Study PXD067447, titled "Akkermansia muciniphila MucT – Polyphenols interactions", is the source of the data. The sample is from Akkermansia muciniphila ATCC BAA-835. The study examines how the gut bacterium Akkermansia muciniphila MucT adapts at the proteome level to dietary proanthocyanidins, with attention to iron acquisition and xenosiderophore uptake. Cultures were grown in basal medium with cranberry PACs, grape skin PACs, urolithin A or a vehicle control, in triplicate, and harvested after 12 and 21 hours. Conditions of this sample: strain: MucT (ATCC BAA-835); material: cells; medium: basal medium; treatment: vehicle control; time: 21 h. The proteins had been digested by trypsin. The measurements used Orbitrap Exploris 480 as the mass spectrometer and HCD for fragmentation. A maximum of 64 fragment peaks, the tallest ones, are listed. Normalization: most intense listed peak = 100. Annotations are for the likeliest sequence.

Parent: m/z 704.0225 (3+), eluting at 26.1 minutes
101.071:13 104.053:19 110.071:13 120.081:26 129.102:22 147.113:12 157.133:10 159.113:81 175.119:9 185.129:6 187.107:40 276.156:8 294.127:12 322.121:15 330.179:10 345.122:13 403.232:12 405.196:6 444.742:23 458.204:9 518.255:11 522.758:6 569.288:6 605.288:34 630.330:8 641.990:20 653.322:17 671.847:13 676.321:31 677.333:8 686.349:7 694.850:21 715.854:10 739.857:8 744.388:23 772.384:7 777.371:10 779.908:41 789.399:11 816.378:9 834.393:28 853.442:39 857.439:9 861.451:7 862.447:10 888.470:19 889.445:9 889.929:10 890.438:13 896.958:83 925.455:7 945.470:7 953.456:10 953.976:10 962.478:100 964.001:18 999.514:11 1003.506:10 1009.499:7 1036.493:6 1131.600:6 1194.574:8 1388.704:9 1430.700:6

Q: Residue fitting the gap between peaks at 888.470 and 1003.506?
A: Here the gap is 115.036, a match for aspartate (D) with its residue mass of 115.027.

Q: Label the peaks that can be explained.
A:
m/z 962.478: y16²⁺
m/z 896.958: y15²⁺
m/z 159.113: a2
m/z 779.908: y13²⁺
m/z 187.107: b2
m/z 853.442: b15²⁺
m/z 120.081: immonium F
m/z 444.742: y7²⁺
m/z 744.388: y12²⁺
m/z 129.102: y1-H2O
m/z 694.850: y11²⁺
m/z 641.990: y16³⁺
m/z 104.053: immonium M
m/z 888.470: y7
m/z 101.071: immonium Q
m/z 147.113: y1
m/z 1003.506: y8
m/z 1388.704: y11
m/z 630.330: y10²⁺
m/z 276.156: y2
m/z 772.384: y6-NH3
m/z 686.349: y11-NH3²⁺
m/z 405.196: y3
m/z 1131.600: y9

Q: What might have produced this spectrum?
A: SVMSFAVEQKDVRLDEEK
Est. probability: 0.99